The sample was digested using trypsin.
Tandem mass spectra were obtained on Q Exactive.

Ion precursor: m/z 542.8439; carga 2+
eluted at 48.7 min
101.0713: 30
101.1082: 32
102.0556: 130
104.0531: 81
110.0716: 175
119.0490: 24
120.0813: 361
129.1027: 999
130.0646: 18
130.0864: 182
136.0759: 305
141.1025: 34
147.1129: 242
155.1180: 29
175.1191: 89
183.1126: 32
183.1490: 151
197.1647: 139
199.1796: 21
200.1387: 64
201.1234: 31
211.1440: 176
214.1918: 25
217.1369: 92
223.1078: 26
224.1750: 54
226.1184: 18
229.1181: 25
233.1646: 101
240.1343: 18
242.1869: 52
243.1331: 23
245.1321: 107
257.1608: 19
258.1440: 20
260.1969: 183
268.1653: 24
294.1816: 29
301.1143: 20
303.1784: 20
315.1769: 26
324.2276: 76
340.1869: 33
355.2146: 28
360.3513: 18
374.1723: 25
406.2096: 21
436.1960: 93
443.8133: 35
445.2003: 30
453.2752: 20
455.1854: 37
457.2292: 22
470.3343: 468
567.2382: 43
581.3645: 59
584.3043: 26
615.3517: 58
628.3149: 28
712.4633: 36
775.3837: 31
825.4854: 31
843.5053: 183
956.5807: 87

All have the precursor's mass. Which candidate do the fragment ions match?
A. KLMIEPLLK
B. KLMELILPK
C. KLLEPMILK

Option A: KLMIEPLLK. Counting the matched b and y ions gives 9 for A, 7 for B and 7 for C.

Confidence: 0.99
Peak annotations:
ion	m/z
y1-H2O	129.1027
y4	470.3343
y1	147.1129
y2	260.1969
y7	843.5053
y1-NH3	130.0864
Imm-E	102.0556
y8	956.5807
Imm-M	104.0531
int PLL	324.2276
y5-H2O	581.3645
b5	615.3517
b2-H2O	224.1750
b2	242.1869
y6	712.4633
int IEP	340.1869
a1	101.1082
b7	825.4854
b3-H2O	355.2146
int MIE	374.1723
a2	214.1918